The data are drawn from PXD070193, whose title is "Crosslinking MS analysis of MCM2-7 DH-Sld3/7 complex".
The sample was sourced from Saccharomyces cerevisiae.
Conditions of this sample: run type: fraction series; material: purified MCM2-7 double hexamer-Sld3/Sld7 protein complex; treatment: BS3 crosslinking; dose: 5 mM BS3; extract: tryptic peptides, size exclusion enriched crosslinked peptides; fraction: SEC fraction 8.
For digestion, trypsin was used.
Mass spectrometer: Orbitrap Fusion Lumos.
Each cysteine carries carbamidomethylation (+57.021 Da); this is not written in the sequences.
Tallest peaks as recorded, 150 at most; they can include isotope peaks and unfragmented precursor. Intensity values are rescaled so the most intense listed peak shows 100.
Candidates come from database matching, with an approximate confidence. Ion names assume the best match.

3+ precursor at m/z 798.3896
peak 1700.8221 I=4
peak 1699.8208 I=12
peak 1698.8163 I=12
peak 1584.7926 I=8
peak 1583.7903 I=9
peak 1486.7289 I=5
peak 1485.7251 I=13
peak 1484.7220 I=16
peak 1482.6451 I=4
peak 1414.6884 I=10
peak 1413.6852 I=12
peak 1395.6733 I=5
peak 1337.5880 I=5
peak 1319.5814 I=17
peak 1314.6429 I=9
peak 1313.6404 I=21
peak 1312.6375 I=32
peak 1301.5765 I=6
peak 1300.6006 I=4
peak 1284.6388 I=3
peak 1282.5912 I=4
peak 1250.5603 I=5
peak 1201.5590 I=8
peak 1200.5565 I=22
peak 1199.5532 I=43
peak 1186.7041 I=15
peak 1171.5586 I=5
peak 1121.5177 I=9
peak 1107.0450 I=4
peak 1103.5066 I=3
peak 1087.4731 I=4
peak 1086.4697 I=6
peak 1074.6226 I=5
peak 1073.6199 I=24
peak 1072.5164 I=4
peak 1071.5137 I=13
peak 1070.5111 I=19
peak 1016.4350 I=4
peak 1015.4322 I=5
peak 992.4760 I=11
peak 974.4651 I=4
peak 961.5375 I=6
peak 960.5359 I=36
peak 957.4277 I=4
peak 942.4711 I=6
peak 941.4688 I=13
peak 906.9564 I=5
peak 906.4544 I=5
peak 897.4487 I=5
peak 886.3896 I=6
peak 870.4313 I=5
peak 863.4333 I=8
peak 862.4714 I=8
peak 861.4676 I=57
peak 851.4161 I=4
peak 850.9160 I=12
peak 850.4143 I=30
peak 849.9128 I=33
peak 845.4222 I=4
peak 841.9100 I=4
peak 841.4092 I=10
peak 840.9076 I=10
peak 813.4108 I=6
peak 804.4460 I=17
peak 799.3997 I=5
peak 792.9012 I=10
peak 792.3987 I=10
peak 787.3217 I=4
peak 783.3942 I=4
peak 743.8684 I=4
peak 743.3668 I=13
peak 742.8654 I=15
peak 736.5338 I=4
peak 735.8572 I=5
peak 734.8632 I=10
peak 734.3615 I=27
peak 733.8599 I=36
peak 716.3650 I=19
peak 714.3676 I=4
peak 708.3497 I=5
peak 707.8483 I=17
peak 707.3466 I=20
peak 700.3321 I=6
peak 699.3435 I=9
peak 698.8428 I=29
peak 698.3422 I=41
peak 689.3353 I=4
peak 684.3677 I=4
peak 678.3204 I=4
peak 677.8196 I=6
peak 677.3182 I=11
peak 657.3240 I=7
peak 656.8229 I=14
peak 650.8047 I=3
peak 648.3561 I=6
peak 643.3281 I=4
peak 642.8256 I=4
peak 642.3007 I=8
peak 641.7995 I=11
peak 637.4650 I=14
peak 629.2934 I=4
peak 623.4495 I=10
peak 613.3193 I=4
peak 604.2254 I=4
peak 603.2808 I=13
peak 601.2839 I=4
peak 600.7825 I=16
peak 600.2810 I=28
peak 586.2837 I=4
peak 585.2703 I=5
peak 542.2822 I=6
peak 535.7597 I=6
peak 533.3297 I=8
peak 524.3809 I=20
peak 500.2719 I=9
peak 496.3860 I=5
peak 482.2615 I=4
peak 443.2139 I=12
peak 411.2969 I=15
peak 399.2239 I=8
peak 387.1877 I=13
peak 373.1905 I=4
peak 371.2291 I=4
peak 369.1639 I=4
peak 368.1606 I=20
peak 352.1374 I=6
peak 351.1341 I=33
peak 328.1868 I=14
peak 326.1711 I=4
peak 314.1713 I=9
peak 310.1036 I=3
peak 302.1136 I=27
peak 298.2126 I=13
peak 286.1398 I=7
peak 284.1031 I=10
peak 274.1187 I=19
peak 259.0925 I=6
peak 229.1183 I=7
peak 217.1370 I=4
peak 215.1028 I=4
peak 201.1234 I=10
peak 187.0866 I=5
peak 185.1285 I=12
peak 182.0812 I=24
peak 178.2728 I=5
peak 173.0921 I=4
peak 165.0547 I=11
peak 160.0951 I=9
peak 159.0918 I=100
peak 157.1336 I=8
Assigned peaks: y1 182.0812; y2 368.1606; b2 185.1285; b3 314.1713; b6 684.3677; b7 813.4108; b8 870.4313; b9 941.4688; b10 1070.5111; b10^2 535.7597; b11 1199.5532; b11^2 600.2810; b12 1312.6375; b12^2 656.8229; b13 1413.6852; b13^2 707.3466; b14 1484.7220; b14^2 742.8654; b15 1583.7903; b15^2 792.3987; b16 1698.8163; b16^2 849.9128; b17^2 906.4544; b13-H2O 1395.6733; b13-H2O^2 698.3422; b14-H2O^2 733.8599; b15-H2O^2 783.3942; b16-H2O^2 840.9076; b17-H2O^2 897.4487; a2 157.1336; a11 1171.5586; a12 1284.6388; internal TA 173.0921; internal EV-CO 201.1234; internal VD 215.1028; internal EV 229.1183; internal EE 259.0925; internal DW-CO 274.1187; internal AVD 286.1398; internal DW 302.1136; internal VDI 328.1868; internal TAVD 387.1877; internal AVDI 399.2239; internal AEEL 443.2139; immonium W 159.0918; immonium W+i 160.0951; y2+i 369.1639; b11^2+i 600.7825; b11^2+2i 601.2839; b12^2+i 657.3240; b13-H2O^2+i 698.8428; b13-H2O^2+2i 699.3435; b13^2+i 707.8483; b13^2+2i 708.3497; b14-H2O^2+i 734.3615; b14-H2O^2+2i 734.8632; b14^2+i 743.3668; b14^2+2i 743.8684; b15^2+i 792.9012; b16-H2O^2+i 841.4092; b16-H2O^2+2i 841.9100; b16^2+i 850.4143; b16^2+2i 850.9160; b16^2+3i 851.4161; b17^2+i 906.9564; b9+i 942.4711; b10+i 1071.5137; b10+2i 1072.5164; b11+i 1200.5565; b11+2i 1201.5590; b12+i 1313.6404; b12+2i 1314.6429; b13+i 1414.6884; b14+i 1485.7251; b14+2i 1486.7289; b15+i 1584.7926; b16+i 1699.8208; b16+2i 1700.8221
Candidate: IAEVDREGAEELTAVDIVDWY (secure, 99%)
Mods: none; Monoisotopic mass: 2392.1434 Da; Intensity explained: 63%; Bond coverage: 16 of 20; Protein match: DNA replication licensing factor MCM6 (MCM6, P53091); Species: Saccharomyces cerevisiae; Neutral mass: 2392.147 Da